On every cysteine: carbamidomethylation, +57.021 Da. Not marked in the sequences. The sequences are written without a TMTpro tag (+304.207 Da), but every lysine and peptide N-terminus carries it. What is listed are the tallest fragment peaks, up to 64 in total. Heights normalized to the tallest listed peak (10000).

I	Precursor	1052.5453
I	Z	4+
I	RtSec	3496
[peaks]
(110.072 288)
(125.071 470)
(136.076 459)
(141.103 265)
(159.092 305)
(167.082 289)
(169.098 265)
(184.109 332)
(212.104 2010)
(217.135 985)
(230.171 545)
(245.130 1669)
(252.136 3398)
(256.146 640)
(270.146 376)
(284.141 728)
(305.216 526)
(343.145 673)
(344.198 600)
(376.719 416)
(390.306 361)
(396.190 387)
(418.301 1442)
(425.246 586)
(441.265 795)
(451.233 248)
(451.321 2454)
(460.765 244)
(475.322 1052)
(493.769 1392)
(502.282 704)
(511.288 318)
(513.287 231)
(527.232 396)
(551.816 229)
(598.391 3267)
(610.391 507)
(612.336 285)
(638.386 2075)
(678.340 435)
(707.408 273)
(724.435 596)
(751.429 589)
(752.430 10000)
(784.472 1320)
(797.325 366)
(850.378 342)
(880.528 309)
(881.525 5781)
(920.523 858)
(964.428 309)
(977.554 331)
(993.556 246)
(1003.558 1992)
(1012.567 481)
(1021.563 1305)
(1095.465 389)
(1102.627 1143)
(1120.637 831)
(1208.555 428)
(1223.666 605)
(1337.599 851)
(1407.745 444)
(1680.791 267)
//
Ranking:
- IGYNPATVPFVPISGWHGDNMLEPSPNMPWFK (0.90)
Modifications: only the fixed ones | Calculated mass: 4206.1356 Da | Precursor mass error: +3.9 ppm | Share of listed intensity explained: 83% | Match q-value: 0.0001 | Protein match: Elongation factor 1-alpha 2 (Eef1a2, P62631) | Residues: 181-212 | Neutral mass: 4206.152 Da | Order not shown by the fragments: P5-A6, P9-E23, P24-S25, P26-N27
Matched peaks: {"451.321": "y1", "598.391": "y2", "784.472": "y3", "881.525": "y4", "441.265": "y4^2", "1012.567": "y5", "1223.666": "y7", "612.336": "y7^2", "1407.745": "y9", "418.301": "b1", "475.322": "b2", "638.386": "b3", "752.430": "b4", "920.523": "b6", "1021.563": "b7", "1120.637": "b8", "1003.558": "b7-18", "1102.627": "b8-18", "390.306": "a1", "610.391": "a3", "724.435": "a4", "141.103": "int. PA-28", "169.098": "int. PA", "184.109": "int. NP-28", "212.104": "int. NP", "217.135": "int. PF-28", "245.130": "int. PF", "252.136": "int. PAT-18", "256.146": "int. PW-28", "270.146": "int. PAT", "284.141": "int. PW", "343.145": "int. PNM", "344.198": "int. VPF", "396.190": "int. PSPN", "527.232": "int. PSPNM", "678.340": "int. PISGWH", "110.072": "immonium H", "136.076": "immonium Y", "159.092": "immonium W", "305.216": "cleaved tag"}

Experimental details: Sample species: Mus musculus. Experimental condition: material: medial prefrontal cortex. enzyme=trypsin. Instrument of acquisition: Orbitrap Fusion Lumos.